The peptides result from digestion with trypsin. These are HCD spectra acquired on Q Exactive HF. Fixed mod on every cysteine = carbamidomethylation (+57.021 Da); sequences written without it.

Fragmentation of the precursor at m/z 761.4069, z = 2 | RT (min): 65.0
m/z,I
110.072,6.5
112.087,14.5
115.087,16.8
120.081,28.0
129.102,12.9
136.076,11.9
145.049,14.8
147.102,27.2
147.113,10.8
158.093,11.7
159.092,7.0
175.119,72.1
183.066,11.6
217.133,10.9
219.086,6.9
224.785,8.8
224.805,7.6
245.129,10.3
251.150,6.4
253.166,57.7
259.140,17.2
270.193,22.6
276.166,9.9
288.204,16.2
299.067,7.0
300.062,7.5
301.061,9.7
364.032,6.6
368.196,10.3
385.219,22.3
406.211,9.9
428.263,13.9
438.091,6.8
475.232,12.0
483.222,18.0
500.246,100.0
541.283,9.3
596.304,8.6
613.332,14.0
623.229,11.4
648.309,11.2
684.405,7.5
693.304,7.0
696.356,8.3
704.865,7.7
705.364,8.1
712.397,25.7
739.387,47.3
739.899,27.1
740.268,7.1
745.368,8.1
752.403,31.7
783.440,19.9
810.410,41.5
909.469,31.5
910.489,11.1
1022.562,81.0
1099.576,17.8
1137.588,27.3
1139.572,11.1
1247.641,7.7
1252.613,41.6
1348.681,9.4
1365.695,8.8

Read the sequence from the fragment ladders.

Converting the precursor at m/z 761.4069 (2+) to neutral mass gives 1520.799 Da.

y ions: C-terminus first, starting mass water plus a proton (19.018):
y1 175.119: +156.101 = R
y2 276.166: +101.047 = T
y ion 810.410: +534.244 = an unresolved gap
y ion 909.469: +99.059 = V
y ion 1022.562: +113.093 = L/I
y ion 1137.588: +115.026 = D
y ion 1252.613: +115.025 = D
Going from the last y ion to the whole peptide (MH+): 269.19 = a gap that may be L/I + R (this step gives no order)

The b-ion series, read from the N-terminus, with a start of 1.007 (one proton):
b2 270.193: +269.186 = a gap that may be L/I + R (this step gives no order)
b3 385.219: +115.026 = D
b4 500.246: +115.027 = D
b5 613.332: +113.086 = L/I
b6 712.397: +99.065 = V
b7 783.440: +71.043 = A
b ion 1099.576: +316.136 = a gap that may be C(+57.02) + R (this step gives no order)
From the end of the b ladder to the whole peptide (MH+, less water): 404.22 = an unresolved gap

Joining the ladders at b 1099.576 and y 276.166: 147.07 = F

These singly charged ions give only part of the sequence: {269.186}DDLVA{316.136}FTR. L stands for leucine or isoleucine, which have the same mass.

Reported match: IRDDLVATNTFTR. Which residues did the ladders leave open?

Gap 269.186 -> IR (269.185)
Gap 316.136 -> TNT (316.138)
Calculated mass 1520.795 Da; observed 1520.799 Da.

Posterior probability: 99%
Peak labels:
- 500.246: b4
- 1022.562: y9
- 175.119: y1
- 253.166: b2-17
- 1252.613: y11
- 810.410: y7
- 752.403: precursor-18^2
- 909.469: y8
- 120.081: Imm-F
- 1137.588: y10
- 712.397: b6
- 270.193: b2
- 385.219: b3
- 783.440: b7
- 483.222: b4-17
- 1099.576: b10
- 259.140: y2-17
- 112.087: Imm-R-17
- 613.332: b5
- 158.093: y1-17
- 368.196: b3-17
- 406.211: y3-17
- 276.166: y2
- 541.283: b10-18^2
- 596.304: b5-17
- 696.356: y12-17^2
- 705.364: y12^2 iso1
- 704.865: y12^2
- 684.405: a6